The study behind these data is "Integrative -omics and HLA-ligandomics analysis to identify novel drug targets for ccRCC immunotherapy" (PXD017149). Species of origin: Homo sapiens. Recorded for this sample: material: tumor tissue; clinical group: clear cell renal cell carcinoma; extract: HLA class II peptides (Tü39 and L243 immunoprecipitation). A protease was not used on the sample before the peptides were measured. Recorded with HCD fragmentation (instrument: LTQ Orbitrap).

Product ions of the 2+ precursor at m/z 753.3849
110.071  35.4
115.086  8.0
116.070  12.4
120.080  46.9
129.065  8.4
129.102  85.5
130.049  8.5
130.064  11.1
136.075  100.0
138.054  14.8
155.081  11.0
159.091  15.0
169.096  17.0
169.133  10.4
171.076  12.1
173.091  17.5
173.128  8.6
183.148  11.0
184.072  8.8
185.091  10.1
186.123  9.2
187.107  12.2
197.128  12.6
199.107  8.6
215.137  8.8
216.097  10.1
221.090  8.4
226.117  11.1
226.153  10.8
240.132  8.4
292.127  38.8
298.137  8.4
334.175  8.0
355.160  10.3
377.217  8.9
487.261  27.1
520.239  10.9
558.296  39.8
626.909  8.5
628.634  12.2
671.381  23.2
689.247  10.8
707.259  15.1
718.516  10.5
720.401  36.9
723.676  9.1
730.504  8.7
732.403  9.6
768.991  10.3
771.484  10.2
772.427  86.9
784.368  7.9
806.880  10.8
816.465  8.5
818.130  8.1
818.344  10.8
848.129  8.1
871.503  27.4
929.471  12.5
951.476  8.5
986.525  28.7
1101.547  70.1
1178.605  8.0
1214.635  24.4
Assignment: AGYLDDVTLASARPG (0.99)
Modified residues: none; Error: +2.0 ppm; Matched intensity: 46%; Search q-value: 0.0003; Protein's organism: Homo sapiens; Measured neutral mass: 1504.755 Da; Stretches of unproven order: A1-G2, S11-R13, P14-G15
Ions assigned: {"y2": 173.091, "y5": 487.261, "y6": 558.296, "y7": 671.381, "y8": 772.427, "y9": 871.503, "y10": 986.525, "y11": 1101.547, "y12": 1214.635, "b2": 129.065, "b3": 292.127, "b5": 520.239, "y2-H2O": 155.081, "internal TL-H2O": 197.128, "internal TL": 215.137, "internal GY": 221.090, "internal GYL": 334.175, "immonium Y": 136.075}